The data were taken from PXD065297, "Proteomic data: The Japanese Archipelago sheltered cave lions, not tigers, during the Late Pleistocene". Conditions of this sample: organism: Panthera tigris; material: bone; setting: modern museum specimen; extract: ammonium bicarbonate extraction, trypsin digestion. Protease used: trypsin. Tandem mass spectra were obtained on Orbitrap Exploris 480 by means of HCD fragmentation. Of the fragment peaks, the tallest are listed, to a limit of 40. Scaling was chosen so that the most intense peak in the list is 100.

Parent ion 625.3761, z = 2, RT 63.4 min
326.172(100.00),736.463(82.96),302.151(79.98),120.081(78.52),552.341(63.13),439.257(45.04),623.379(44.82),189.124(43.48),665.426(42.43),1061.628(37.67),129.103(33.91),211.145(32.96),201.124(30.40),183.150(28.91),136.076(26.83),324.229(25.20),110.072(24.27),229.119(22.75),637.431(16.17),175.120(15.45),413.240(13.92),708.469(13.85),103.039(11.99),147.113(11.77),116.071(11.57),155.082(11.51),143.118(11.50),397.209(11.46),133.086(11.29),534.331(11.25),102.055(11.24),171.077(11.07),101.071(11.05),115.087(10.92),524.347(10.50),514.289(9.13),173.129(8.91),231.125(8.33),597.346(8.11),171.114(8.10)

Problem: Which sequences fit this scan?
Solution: {"LPILDIAPLDIG": "high"}

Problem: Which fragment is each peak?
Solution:
189.124 y2
514.289 y5
211.145 b2
324.229 b3
552.341 b5
665.426 b6
736.463 b7
1061.628 b10
171.114 y2-H2O
534.331 b5-H2O
183.150 a2
524.347 a5
637.431 a6
708.469 a7
326.172 int PLD
397.209 int DIAP
413.240 int LDIA
439.257 int PILD
623.379 int PILDIA

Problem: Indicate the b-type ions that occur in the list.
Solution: b2, b3, b5, b6, b7 and b10.